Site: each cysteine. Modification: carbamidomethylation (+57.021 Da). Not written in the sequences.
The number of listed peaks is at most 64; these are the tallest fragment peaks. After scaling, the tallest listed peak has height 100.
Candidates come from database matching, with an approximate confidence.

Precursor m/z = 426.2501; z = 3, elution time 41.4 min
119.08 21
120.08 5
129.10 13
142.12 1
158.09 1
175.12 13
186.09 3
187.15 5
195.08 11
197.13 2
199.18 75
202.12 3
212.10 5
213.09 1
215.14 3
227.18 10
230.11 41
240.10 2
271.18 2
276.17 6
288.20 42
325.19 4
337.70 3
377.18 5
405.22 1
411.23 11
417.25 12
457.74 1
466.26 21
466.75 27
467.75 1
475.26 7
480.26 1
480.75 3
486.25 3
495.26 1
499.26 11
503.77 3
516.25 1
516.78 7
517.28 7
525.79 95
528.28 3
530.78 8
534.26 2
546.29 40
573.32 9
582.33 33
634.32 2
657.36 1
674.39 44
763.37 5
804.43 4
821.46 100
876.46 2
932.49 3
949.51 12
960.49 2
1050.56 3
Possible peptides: {"LITQFKEEIR": "99%"}
Modified residues: none
Monoisotopic mass: 1275.7187 Da
Error: +7.7 ppm
Backbone bonds with an ion: 9 of 9
From protein: Noelin-3 (OLFM3, Q96PB7)
Protein positions: 169-178
Protein's organism: Homo sapiens
Neutral mass: 1275.728 Da
Order not fixed by the main ion series: none
Annotation:
| m/z | ion |
|---|---|
| 175.12 | y1+ |
| 288.20 | y2+ |
| 417.25 | y3+ |
| 546.29 | y4+ |
| 674.39 | y5+ |
| 337.70 | y5++ |
| 821.46 | y6+ |
| 411.23 | y6++ |
| 949.51 | y7+ |
| 475.26 | y7++ |
| 1050.56 | y8+ |
| 525.79 | y8++ |
| 582.33 | y9++ |
| 227.18 | b2+ |
| 158.09 | y1-NH3+ |
| 271.18 | y2-NH3+ |
| 528.28 | y4-H2O+ |
| 657.36 | y5-NH3+ |
| 804.43 | y6-NH3+ |
| 932.49 | y7-NH3+ |
| 466.26 | y7-H2O++ |
| 466.75 | y7-NH3++ |
| 516.78 | y8-H2O++ |
| 517.28 | y8-NH3++ |
| 573.32 | y9-H2O++ |
| 199.18 | a2+ |
| 187.15 | internal-IT-CO |
| 197.13 | internal-IT-H2O |
| 202.12 | internal-TQ-CO |
| 212.10 | internal-TQ-H2O |
| 215.14 | internal-IT |
| 230.11 | internal-TQ |
| 276.17 | internal-FK |
| 377.18 | internal-TQF |
| 405.22 | internal-FKE |
| 534.26 | internal-FKEE |
| 120.08 | immonium F |

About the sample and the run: Taxonomy: Homo sapiens. Digest: trypsin. Fragmentation used: HCD.